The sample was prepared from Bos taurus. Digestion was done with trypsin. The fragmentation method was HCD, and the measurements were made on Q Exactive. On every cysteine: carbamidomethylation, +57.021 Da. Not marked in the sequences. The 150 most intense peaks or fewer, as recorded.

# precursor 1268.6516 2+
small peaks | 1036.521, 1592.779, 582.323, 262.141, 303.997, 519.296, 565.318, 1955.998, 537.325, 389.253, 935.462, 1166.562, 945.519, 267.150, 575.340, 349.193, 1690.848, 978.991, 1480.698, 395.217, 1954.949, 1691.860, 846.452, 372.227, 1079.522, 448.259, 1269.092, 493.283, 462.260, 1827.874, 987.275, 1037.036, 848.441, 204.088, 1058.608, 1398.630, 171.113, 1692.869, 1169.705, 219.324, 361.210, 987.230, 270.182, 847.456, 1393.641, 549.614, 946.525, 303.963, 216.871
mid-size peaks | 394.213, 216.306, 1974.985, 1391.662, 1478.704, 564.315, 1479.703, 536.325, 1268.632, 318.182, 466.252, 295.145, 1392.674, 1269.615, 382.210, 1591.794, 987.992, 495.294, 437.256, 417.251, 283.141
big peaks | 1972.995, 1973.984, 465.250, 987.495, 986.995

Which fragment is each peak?
y2 = 262.141 | y3 = 361.210 | y4 = 462.260 | y5 = 575.340 | y8 = 848.441 | y9 = 935.462 | y11 = 1079.522 | y12 = 1166.562 | y14 = 1391.662 | y15 = 1478.704 | y16 = 1591.794 | y17 = 1690.848 | y20 = 1972.995 | y20²⁺ = 986.995 | y21²⁺ = 1036.521 | b2 = 295.145 | b3 = 394.213 | b4 = 465.250 | b5 = 564.315 | b8 = 846.452 | b9 = 945.519 | b10 = 1058.608 | y20-H2O = 1954.949 | a2 = 267.150 | a4 = 437.256 | a5 = 536.325 | internal-VA = 171.113 | internal-VAV = 270.182 | internal-PGQ = 283.141 | internal-FVA = 318.182 | internal-VPGQ = 382.210 | internal-FVAV = 417.251 | internal-PGQVI = 495.294 | internal-PGQVIS = 582.323 | b3+i = 395.217 | b4+i = 466.252 | a5+i = 537.325 | b5+i = 565.318 | b8+i = 847.456 | b9+i = 946.525 | y20²⁺+i = 987.495 | y20²⁺+2i = 987.992 | y14+i = 1392.674 | y15+i = 1479.703 | y15+2i = 1480.698 | y17+i = 1691.860 | y17+2i = 1692.869 | y20+i = 1973.984 | y20+2i = 1974.985

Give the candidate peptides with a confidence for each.
FFVAVPGQVISPQSGSSGTDLTVDK
Match confidence: almost certain
Competing matches: -

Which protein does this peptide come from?
C-Jun-amino-terminal kinase-interacting protein 4 (SPAG9, A0A3Q1NAH5), residues 1227 to 1251.

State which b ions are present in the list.
b2, b3, b4, b5, b8, b9 and b10.

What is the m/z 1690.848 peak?
The signal at m/z 1690.848 is annotated y17: the last 17 residues (VISPQSGSSGTDLTVDK), charge 1+.

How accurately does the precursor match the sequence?
Since the calculated m/z is 1268.6501, the error works out to +1.2 ppm.